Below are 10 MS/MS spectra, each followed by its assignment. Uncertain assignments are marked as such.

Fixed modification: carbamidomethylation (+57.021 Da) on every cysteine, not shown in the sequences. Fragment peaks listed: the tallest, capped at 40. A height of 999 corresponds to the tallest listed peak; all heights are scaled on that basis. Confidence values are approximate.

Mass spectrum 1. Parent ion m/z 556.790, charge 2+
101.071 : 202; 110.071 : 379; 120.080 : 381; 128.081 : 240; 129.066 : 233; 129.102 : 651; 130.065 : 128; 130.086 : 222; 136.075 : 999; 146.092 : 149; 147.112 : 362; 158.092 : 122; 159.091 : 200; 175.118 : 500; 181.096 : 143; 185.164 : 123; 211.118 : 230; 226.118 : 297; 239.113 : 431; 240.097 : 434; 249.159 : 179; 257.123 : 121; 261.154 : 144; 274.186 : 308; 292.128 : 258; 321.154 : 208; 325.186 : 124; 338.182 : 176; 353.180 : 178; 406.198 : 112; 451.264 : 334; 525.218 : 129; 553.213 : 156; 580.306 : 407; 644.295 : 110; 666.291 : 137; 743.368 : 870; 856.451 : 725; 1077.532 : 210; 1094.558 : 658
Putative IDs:
1. QQIYEIYR	99%
Modified residues: none
Annotated peaks: {"a1": 101.07, "Imm-Y": 136.08, "y1-NH3": 158.09, "y1": 175.12, "b2-H2O": 239.11, "b2-NH3": 240.10, "b2": 257.12, "y2-NH3": 321.15, "y2": 338.18, "b3-NH3": 353.18, "int. IYE": 406.20, "y3": 451.26, "y4": 580.31, "b5-H2O": 644.30, "y5": 743.37, "y6": 856.45}

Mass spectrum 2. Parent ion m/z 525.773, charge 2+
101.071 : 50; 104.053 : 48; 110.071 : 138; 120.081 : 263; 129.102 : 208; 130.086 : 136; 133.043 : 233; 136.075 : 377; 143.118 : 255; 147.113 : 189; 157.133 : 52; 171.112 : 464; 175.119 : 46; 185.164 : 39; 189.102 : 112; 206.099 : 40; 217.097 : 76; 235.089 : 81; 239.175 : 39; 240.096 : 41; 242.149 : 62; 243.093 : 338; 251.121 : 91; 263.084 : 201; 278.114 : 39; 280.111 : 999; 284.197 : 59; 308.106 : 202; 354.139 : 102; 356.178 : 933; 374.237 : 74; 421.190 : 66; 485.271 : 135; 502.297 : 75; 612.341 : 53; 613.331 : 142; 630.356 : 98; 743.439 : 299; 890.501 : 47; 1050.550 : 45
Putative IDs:
1. CFLQQNLK	99%
Modified residues: only the fixed ones
Annotated peaks: {"Imm-Q": 101.07, "Imm-F": 120.08, "y1-H2O": 129.10, "y1-NH3": 130.09, "a1": 133.04, "y1": 147.11, "int. LQ": 242.15, "a2": 280.11, "b2": 308.11, "y3": 374.24, "b3": 421.19, "y4-NH3": 485.27, "y4": 502.30, "y5-NH3": 613.33, "y5": 630.36, "y6": 743.44, "y7": 890.50}

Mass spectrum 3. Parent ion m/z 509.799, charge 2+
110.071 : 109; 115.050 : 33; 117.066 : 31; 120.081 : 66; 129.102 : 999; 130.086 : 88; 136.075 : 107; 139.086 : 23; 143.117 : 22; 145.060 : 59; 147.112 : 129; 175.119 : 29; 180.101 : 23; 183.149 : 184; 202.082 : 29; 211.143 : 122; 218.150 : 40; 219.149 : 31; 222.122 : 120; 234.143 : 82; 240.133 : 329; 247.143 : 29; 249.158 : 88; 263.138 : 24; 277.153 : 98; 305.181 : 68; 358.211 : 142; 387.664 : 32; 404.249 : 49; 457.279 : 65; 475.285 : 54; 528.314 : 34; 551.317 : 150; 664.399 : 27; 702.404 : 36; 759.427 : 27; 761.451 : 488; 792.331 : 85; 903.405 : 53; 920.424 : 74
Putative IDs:
1. EKPIFVASK	99%
Modified residues: none
Annotated peaks: {"Imm-F": 120.08, "y1-H2O": 129.10, "y1-NH3": 130.09, "y1": 147.11, "y2": 234.14, "b2-H2O": 240.13, "y3": 305.18, "int. PIF": 358.21, "y4": 404.25, "int. PIFV": 457.28, "int. PIFVA": 528.31, "y5": 551.32, "y6": 664.40, "y7": 761.45}

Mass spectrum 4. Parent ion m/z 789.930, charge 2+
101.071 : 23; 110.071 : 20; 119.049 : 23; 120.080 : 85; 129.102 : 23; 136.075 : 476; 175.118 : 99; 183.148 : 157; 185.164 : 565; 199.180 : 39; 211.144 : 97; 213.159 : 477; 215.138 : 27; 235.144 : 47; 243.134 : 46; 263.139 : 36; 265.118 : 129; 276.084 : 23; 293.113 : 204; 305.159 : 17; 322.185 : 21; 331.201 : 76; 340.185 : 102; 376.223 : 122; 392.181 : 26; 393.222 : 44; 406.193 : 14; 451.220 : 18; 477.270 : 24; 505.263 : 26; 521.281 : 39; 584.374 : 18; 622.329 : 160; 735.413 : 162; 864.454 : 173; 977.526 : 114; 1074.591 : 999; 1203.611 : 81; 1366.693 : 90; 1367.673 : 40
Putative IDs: no peptide assigned

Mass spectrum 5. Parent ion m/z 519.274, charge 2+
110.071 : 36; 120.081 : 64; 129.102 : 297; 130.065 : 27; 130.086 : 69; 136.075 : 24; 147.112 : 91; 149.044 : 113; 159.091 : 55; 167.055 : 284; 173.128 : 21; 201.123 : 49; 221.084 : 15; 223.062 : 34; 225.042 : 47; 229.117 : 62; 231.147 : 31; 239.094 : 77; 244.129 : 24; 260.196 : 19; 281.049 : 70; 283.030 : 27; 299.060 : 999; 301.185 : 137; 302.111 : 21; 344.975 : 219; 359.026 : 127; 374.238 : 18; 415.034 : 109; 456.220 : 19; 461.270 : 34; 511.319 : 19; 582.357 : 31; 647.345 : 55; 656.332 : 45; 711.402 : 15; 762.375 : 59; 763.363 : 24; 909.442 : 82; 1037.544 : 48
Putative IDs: unidentified

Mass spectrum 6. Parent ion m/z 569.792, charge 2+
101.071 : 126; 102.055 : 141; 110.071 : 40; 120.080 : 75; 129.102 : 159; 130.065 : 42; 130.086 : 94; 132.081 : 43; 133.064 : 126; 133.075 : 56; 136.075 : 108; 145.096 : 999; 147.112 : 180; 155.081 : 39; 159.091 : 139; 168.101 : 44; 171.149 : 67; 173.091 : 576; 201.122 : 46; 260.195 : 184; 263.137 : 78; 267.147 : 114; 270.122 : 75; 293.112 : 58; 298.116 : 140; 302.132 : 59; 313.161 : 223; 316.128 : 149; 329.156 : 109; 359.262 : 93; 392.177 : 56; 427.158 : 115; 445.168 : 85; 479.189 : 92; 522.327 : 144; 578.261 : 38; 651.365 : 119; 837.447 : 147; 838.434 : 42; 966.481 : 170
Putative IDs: no peptide assigned

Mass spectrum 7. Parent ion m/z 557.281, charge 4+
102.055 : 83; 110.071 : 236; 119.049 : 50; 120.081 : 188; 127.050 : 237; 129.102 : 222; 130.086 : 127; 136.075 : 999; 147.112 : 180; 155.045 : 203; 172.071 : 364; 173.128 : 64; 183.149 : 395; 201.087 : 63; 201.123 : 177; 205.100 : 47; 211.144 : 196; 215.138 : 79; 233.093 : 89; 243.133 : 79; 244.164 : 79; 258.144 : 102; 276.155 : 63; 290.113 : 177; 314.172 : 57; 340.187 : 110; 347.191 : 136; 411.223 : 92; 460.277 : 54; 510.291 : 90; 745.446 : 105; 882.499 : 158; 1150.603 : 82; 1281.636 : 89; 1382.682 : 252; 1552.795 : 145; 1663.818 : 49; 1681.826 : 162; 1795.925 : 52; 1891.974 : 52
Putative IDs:
1. GNYPIEAVTMMHHTALLAEK	99%
Modified residues: none
Annotated peaks: {"Imm-E": 102.06, "Imm-H": 110.07, "y1-H2O": 129.10, "y1-NH3": 130.09, "Imm-Y": 136.08, "y1": 147.11, "b2-NH3": 155.05, "b2": 172.07, "int. VT-CO": 173.13, "int. PI-CO": 183.15, "int. EA": 201.09, "int. VT": 201.12, "int. PI": 211.14, "int. IE-CO": 215.14, "int. IE": 243.13, "y2-H2O": 258.14, "y2": 276.16, "int. IEA": 314.17, "int. PIE": 340.19, "y3": 347.19, "int. PIEA": 411.22, "y4": 460.28, "y9++": 510.29, "y7": 745.45, "y8": 882.50, "y10": 1150.60, "y11": 1281.64, "y12": 1382.68, "y14": 1552.80, "y15-H2O": 1663.82, "y15": 1681.83, "y17": 1891.97}

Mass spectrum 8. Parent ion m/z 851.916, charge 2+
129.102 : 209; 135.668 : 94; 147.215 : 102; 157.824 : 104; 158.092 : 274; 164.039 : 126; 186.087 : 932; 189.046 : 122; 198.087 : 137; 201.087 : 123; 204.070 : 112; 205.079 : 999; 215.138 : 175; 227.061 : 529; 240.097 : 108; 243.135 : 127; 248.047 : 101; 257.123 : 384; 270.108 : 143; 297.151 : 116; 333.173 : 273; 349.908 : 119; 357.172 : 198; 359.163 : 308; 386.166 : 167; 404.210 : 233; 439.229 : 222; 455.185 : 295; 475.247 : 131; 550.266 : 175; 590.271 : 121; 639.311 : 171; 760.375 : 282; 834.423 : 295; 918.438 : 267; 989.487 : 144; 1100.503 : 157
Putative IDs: not identified

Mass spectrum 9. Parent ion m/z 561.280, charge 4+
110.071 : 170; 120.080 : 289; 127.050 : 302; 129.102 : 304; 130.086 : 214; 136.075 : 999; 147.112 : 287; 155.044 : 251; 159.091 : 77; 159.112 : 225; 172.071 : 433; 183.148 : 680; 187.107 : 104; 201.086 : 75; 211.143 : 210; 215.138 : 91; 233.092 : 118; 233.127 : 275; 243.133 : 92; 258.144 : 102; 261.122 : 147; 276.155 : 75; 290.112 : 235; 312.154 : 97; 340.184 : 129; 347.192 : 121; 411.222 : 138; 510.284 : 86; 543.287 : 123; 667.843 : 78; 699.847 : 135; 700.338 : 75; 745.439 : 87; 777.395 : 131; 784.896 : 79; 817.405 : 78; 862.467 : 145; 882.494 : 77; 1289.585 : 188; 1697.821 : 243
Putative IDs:
1. GNYPIEAVTMM[Oxidation]HHTALLAEK	50%
2. GNYPIEAVTM[Oxidation]MHHTALLAEK	50%
Annotated peaks (best match): {"Imm-H": 110.07, "y1-H2O": 129.10, "y1-NH3": 130.09, "Imm-Y": 136.08, "y1": 147.11, "b2-NH3": 155.04, "b2": 172.07, "int. PI-CO": 183.15, "int. EA": 201.09, "int. PI": 211.14, "int. IE-CO": 215.14, "int. YP-CO": 233.13, "int. IE": 243.13, "y2-H2O": 258.14, "int. YP": 261.12, "y2": 276.16, "int. PIE": 340.18, "y3": 347.19, "int. PIEA": 411.22, "y9++": 510.28, "y12-CH4SO++": 667.84, "y12++": 699.85, "y7": 745.44, "y14++": 784.90, "y8": 882.49, "y15": 1697.82}

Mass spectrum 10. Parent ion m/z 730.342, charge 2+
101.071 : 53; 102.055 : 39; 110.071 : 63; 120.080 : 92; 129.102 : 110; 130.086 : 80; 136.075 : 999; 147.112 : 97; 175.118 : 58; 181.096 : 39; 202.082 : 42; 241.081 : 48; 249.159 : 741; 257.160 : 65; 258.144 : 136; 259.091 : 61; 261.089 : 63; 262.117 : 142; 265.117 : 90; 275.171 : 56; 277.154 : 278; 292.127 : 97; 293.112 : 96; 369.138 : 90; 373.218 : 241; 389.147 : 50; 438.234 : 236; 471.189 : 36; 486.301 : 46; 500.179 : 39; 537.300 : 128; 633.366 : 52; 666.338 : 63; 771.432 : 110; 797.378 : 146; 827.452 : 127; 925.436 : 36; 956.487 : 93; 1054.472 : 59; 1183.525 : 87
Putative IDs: none found

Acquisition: The biological material was derived from Saccharomycopsis capsularis. Digestion enzyme: trypsin. The measurements were made on Q Exactive. Note that fragments of known charge are reported as if singly charged.